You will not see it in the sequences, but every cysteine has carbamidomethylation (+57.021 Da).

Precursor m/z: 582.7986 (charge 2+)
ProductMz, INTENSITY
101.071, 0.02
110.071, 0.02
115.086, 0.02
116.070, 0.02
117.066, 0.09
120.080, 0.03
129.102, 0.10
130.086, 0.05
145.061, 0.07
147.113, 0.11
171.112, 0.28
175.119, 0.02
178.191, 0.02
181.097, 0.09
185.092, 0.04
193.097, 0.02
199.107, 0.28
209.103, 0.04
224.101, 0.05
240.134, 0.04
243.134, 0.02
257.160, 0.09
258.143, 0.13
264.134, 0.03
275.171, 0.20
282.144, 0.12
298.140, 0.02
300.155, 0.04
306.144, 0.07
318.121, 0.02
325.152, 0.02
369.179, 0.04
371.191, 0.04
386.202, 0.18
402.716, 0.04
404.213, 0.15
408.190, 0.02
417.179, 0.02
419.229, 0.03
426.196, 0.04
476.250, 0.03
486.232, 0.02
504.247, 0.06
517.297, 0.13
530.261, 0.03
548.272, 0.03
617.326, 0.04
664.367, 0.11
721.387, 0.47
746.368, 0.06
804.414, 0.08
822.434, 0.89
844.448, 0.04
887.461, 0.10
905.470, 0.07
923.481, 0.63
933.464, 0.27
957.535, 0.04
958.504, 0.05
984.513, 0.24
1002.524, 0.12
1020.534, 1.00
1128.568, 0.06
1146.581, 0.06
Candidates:
1) GSPTTGFIEQK, 99%
Modifications: none | Formula: C51H81N13O18 | Monoisotopic mass: 1163.5823 Da | Mass error: +0.3 ppm | Share of listed intensity explained: 80% | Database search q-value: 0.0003 | Stretches of unproven order: G1-S2
Annotated peaks:
y1 +K	147.113
y2 +Q	275.171
y3 +E	404.213
y4 +I	517.297
y5 +F	664.367
y6 +G	721.387
y7 +T	822.434
y8 +T	923.481
y9 +P	1020.534
b2 +GS	145.061
y1-H2O	129.102
y1-NH3	130.086
y2-H2O	257.160
y2-NH3	258.143
y3-H2O	386.202
y7-H2O++	402.716
y8-H2O	905.470
y9-H2O	1002.524
b3-H2O	224.101
b4-H2O	325.152
b5-H2O	426.196
a2	117.066
int(PT-CO)	171.112
int(PT-H2O)	181.097
int(SP)	185.092
int(PT)	199.107
int(IE)	243.134
int(PTT-H2O)	282.144
int(PTT)	300.155
int(TGF)	306.144
int(IEQ)	371.191
int(TGFI)	419.229
int(PTTGF)	504.247
int(PTTGFI)	617.326
Imm-Q	101.071
Imm-F	120.080

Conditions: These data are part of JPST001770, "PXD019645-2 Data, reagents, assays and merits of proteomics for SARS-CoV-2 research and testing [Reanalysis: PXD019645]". Digested with trypsin. Measurements were performed with Orbitrap Fusion Lumos as the instrument.